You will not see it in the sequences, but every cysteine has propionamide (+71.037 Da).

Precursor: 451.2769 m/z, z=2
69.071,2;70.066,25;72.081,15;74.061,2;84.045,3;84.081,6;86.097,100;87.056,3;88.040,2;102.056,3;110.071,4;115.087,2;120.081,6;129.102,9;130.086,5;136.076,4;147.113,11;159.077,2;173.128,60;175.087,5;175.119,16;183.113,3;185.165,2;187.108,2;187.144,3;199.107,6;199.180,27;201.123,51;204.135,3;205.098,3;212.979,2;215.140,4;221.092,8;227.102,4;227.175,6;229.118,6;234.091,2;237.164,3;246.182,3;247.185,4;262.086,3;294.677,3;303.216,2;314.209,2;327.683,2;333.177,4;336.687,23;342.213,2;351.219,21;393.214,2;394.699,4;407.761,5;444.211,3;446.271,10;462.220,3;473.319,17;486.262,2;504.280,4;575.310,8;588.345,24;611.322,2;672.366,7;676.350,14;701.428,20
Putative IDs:
1) SLIDGKIR	98%
Modified residues: none
Elemental formula: C39H72N12O12
Precursor error: -0.0 ppm
Share of listed intensity explained: 61%
Backbone bonds with an ion: 6 of 7
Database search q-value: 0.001
Organism: Bos taurus
Order not fixed by the main ion series: K6-I7
Assignments:
mz,ion
175.119,y1
473.319,y4
237.164,y4++
588.345,y5
294.677,y5++
701.428,y6
351.219,y6++
407.761,y7++
201.123,b2
314.209,b3
486.262,b5
342.213,y6-H2O++
183.113,b2-H2O
173.128,a2
199.180,internal LI-CO
227.175,internal LI
229.118,internal ID
84.081,Imm-K-NH3
86.097,Imm-L/I
88.040,Imm-D

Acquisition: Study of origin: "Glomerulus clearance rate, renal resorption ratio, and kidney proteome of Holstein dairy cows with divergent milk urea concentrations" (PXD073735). The sample was sourced from Bos taurus. Recorded for this sample: strain: German Holstein; material: kidney cortex and medulla; medium: total mixed ration, 15% crude protein. The peptides result from digestion with trypsin. Instrument: Q Exactive HF.